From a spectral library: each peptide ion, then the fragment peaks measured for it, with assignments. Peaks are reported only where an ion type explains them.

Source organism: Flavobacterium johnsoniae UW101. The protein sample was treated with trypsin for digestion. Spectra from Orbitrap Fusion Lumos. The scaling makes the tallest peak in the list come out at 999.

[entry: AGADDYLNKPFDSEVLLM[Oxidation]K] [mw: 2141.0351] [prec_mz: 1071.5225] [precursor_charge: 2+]
n	mass	norm. int.	Annotation
1	230.149	304	y2-CH4SO
2	243.145	148	NK internal
3	294.148	655	y2
4	315.129	197	b4
5	343.233	270	y3-CH4SO
6	360.155	221	PFD internal
7	407.232	330	y3
8	412.146	298	b5-H2O
9	430.156	284	b5
10	456.317	286	y4-CH4SO
11	520.315	254	y4
12	565.224	203	a6
13	575.209	132	b6-H2O
14	576.229	294	PFDSE internal
15	593.219	291	b6
16	675.297	325	PFDSEV internal
17	678.308	130	a7
18	688.293	130	b7-H2O
19	706.304	255	b7
20	771.460	167	y7-CH4SO
21	803.319	140	b8-NH3
22	835.456	129	y7
23	948.443	183	b9
24	1039.522	271	parent-CH4SO^2
25	1130.606	999	y10-CH4SO
26	1194.603	604	y10
27	1258.702	195	y11-CH4SO
28	1322.696	124	y11
29	1372.744	204	y12-CH4SO
30	1436.741	126	y12
31	1523.660	169	b14
END
Probability correct: 99%

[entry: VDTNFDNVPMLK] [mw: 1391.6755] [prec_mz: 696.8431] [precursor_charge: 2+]
n	mass	norm. int.	Annotation
1	130.086	87	y1-NH3
2	147.112	104	y1
3	187.107	139	a2
4	215.102	255	b2
5	229.100	125	PM internal
6	260.197	178	y2
7	342.184	111	PML internal
8	391.235	94	y3
9	488.290	999	y4
10	701.406	107	y6
11	816.425	375	y7
12	963.498	236	y8
13	1077.544	119	y9
END
Probability correct: 99%

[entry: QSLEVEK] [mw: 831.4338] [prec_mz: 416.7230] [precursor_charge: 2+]
n	mass	norm. int.	Annotation
1	101.070	242	a1
2	102.054	517	imm. E
3	129.102	890	y1-H2O
4	130.086	633	y1-NH3
5	147.112	999	y1
6	173.128	185	SL-CO internal
7	183.112	86	SL-H2O internal
8	188.102	74	a2
9	198.087	389	b2-H2O
10	199.071	153	b2-NH3
11	201.123	294	SL internal
12	215.138	88	LE-CO internal
13	216.097	87	b2
14	229.118	243	EV internal
15	243.133	335	LE internal
16	258.144	887	y2-H2O
17	276.155	601	y2
18	311.170	177	b3-H2O
19	312.155	181	b3-NH3
20	330.165	117	SLE internal
21	375.223	612	y3
22	407.718	460	parent-H2O^2
23	440.213	835	b4-H2O
24	486.254	531	y4-H2O
25	504.265	609	y4
26	539.281	464	b5-H2O
27	617.348	309	y5
28	668.323	179	b6-H2O
29	704.380	172	y6
END
Probability correct: 99%